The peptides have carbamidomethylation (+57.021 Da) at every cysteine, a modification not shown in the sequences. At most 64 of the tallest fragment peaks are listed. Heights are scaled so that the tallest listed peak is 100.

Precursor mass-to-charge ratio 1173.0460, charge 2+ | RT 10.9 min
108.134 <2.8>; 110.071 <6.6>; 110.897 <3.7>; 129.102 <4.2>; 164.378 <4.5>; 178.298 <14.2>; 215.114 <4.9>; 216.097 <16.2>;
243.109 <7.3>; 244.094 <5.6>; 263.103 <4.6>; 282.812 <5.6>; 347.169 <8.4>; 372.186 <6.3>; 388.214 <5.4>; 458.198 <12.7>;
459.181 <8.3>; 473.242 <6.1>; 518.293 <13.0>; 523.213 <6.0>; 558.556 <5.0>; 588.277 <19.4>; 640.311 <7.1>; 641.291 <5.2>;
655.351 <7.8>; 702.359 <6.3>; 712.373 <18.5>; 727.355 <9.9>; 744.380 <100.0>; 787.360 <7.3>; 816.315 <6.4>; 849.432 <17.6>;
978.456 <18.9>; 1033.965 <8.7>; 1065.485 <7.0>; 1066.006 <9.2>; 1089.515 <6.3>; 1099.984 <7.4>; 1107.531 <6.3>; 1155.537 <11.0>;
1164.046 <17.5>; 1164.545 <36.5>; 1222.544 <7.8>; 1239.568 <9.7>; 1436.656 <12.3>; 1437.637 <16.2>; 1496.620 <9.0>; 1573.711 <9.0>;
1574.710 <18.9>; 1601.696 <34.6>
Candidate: SQNQ(deam)VTIHSQDQEHGHKENK
Probability correct: 0.40
Next best: SQN(deam)QVTIHSQDQEHGHKENK 0.25; SQNQVTIHSQDQ(deam)EHGHKENK 0.25
The site of the modification is ambiguous.
From protein: Semenogelin-2 (SEMG2, Q02383)
Organism: Homo sapiens
Observed mass: 2344.077 Da
Fragment matches under the best match: Imm-H = 110.071, y1-H2O+ = 129.102, int QN-CO = 215.114, b2+ = 216.097, int QN = 243.109, int NQ(deam) = 244.094, y3-H2O+ = 372.186, b4+ = 459.181, y4+ = 518.293, b6-H2O+ = 641.291, y5+ = 655.351, y6+ = 712.373, y13++ = 787.360, y7+ = 849.432, y8+ = 978.456, b18-H2O++ = 1033.965, y18++ = 1065.485, y9-NH3+ = 1089.515, b19++ = 1099.984, p-H2O++ = 1164.046, p-NH3++ = 1164.545, b11-NH3+ = 1222.544, b11+ = 1239.568, y12+ = 1436.656, y13+ = 1573.711

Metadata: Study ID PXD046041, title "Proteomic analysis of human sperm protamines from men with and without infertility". The sample derives from Homo sapiens. Sample conditions: material: sperm; extract: acid-extracted protamines, gel bands of protamine 1 and 2. The digesting enzyme was trypsin. Instrument for these spectra: Orbitrap Fusion Lumos.